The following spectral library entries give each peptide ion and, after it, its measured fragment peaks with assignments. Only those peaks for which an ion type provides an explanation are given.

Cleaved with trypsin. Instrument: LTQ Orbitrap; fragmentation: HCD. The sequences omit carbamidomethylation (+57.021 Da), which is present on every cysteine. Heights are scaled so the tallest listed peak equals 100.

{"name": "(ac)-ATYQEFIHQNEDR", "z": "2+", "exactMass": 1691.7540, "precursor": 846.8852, "peak_list": [[136.076, 100, "imm(Y)"], [798.350, 78, "y6"], [175.119, 38, "y1"], [1187.546, 36, "y9"], [635.265, 36, "b5"], [661.288, 35, "y5"], [1315.590, 33, "y10"], [911.443, 30, "y7"], [1058.511, 30, "y8"], [215.102, 29, "b2"]]}
How sure: firm

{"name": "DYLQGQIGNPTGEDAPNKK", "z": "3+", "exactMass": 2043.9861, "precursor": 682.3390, "peak_list": [[251.103, 100, "a2"], [279.097, 69, "b2"], [136.075, 44, "imm(Y)"], [1056.537, 41, "y10"], [147.113, 40, "y1"], [186.088, 32, "int QG"], [129.103, 32, "y1-H2O"], [763.386, 28, "y15++"], [242.150, 28, "int LQ"], [1227.605, 27, "y12"], [858.434, 24, "y8"], [818.897, 23, "y16-NH3++"], [486.305, 22, "y4"], [171.114, 22, "int IG"], [959.473, 20, "y9"], [529.275, 18, "y10++ iso1"], [528.771, 17, "y10++"], [557.338, 17, "y5"], [392.184, 16, "b3"]]}
How sure: firm